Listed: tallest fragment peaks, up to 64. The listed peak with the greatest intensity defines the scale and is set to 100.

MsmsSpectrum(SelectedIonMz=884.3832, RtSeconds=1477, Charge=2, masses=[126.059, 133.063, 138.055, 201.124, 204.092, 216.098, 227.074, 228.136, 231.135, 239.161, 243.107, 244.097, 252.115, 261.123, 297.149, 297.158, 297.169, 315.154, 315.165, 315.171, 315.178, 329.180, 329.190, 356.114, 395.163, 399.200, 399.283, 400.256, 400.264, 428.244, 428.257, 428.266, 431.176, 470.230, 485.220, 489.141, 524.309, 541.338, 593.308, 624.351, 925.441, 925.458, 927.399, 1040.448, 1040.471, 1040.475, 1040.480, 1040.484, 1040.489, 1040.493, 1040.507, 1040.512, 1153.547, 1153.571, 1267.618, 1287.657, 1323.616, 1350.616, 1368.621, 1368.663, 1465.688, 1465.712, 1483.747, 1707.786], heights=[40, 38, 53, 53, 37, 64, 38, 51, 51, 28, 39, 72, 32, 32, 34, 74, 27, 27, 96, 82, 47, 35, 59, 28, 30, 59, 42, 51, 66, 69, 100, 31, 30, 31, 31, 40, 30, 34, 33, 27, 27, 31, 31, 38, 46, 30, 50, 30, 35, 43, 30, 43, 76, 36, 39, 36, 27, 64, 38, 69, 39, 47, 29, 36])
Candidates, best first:
  VTNIISFDDEEDEQN (90%)
Modifications: none | Chemical formula: C73H110N18O33 | Precursor mass error: +2.0 ppm | Share of listed intensity explained: 20% | Bonds covered: 6 of 14 | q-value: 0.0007 | Observed mass: 1766.752 Da
Annotated peaks: y(1) at 133.063, y(2) at 261.123, b(2) at 201.124, b(3) at 315.165, b(4) at 428.244, b(5) at 541.338, y(2)-NH3 at 244.097, b(3)-H2O at 297.158, b(5)-NH3 at 524.309, a(4) at 400.256

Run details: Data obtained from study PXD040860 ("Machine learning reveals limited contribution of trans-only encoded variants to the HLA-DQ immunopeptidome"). Sample organism: Homo sapiens. Conditions of this sample: run type: fraction series; strain: IHW09084; material: HLA-homozygous B lymphoblastoid cells; medium: RPMI with 15% fetal bovine serum and sodium pyruvate; extract: HLA-DQ-bound peptides (SPVL3 antibody affinity eluate); fraction: RP-HPLC fraction 21. No protease digestion was performed before the peptides were measured. Spectra from TripleTOF 5600.